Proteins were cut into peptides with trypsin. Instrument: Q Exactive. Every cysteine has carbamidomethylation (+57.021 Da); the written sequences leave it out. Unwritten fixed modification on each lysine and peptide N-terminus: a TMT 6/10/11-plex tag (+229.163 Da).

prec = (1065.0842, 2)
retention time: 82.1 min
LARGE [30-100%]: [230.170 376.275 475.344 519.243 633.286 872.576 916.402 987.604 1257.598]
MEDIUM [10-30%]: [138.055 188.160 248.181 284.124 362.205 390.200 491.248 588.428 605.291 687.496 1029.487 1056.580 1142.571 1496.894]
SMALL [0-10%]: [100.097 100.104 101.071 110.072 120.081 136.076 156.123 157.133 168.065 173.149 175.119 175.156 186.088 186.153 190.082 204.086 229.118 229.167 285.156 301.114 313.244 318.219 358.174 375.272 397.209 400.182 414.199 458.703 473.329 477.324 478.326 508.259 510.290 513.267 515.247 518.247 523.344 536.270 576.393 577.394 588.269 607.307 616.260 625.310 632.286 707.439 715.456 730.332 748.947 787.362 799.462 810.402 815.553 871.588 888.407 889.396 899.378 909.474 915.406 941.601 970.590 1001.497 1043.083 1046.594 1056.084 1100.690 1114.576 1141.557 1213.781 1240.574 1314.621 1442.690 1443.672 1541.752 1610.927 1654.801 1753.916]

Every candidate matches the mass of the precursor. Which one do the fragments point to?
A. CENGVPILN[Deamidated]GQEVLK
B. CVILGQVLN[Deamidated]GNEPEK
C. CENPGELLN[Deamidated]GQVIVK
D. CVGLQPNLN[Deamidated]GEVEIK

CENPGELLN[Deamidated]GQVIVK, listed as C. Match counts for b and y ions: 10 for A, 3 for B, 24 for C and 3 for D.

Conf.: very strong
Peak assignments:
mz,ion
101.07,imm. Q
186.09,internal GQ
229.12,internal LN[Deamidated]
230.17,cleaved tag
284.12,internal PGE
285.16,internal GQV
301.11,internal N[Deamidated]GQ
362.21,a1+
376.28,y1+
390.20,b1+
397.21,internal PGEL
400.18,internal N[Deamidated]GQV
414.20,internal LN[Deamidated]GQ
475.34,y2+
491.25,a2+
510.29,internal PGELL
519.24,b2+
588.43,y3+
605.29,a3+
616.26,b3-NH3+
633.29,b3+
687.50,y4+
730.33,b4+
748.95,y12++
787.36,b5+
815.55,y5+
872.58,y6+
888.41,a6+
899.38,b6-NH3+
916.40,b6+
987.60,y7+
1001.50,a7+
1029.49,b7+
1056.08,parent-H2O++
1056.58,parent-NH3++
1100.69,y8+
1114.58,a8+
1142.57,b8+
1213.78,y9+
1240.57,b9-NH3+
1257.60,b9+
1314.62,b10+
1442.69,b11+
1496.89,y12+
1541.75,b12+
1610.93,y13+